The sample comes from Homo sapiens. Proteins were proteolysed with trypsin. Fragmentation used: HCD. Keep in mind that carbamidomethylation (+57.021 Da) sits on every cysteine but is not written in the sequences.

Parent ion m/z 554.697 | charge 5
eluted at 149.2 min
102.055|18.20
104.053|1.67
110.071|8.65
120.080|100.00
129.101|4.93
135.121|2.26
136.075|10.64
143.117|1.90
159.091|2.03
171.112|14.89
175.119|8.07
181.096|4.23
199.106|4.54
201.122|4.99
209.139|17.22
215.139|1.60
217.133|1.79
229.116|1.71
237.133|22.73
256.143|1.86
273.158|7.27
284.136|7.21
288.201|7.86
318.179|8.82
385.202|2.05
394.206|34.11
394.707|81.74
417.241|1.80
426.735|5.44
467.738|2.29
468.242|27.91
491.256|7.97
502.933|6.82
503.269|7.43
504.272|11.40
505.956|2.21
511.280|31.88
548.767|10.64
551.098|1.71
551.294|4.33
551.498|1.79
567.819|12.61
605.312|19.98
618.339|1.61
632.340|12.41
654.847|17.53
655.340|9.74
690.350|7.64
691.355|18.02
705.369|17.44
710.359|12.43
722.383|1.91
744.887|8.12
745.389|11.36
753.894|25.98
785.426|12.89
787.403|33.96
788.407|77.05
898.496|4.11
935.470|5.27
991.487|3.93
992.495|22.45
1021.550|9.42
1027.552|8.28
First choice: HVPRAVFVDLEPTVIDEVRTGTYR
Confidence: probable, 90%
Calculated monoisotopic mass: 2768.4610 Da; Bond coverage: 11 of 23; Stretches of unproven order: H1-V2, P3-D9, V18-Y23
Marked peaks: 175.119 is y1, 426.735 is y7^2+, 491.256 is y8^2+, 548.767 is y9^2+, 605.312 is y10^2+, 654.847 is y11^2+, 705.369 is y12^2+, 753.894 is y13^2+, 502.933 is y13^3+, 237.133 is b2, 1021.550 is b9, 511.280 is b9^2+, 567.819 is b10^2+, 632.340 is b11^2+, 744.887 is y13-18^2+, 722.383 is b13-18^2+, 209.139 is a2, 551.098 is precursor-18^5+, 551.294 is precursor-17^5+, 143.117 is internal AV-28, 171.112 is internal AV, 181.096 is internal PT-18, 199.106 is internal PT, 201.122 is internal TV, 229.116 is internal DL, 318.179 is internal AVF, 102.055 is Imm-E, 110.071 is Imm-H, 120.080 is Imm-F, 136.075 is Imm-Y, 503.269 is y13^3+ isotope, 551.498 is precursor-17^5+ isotope, 745.389 is y13-18^2+ isotope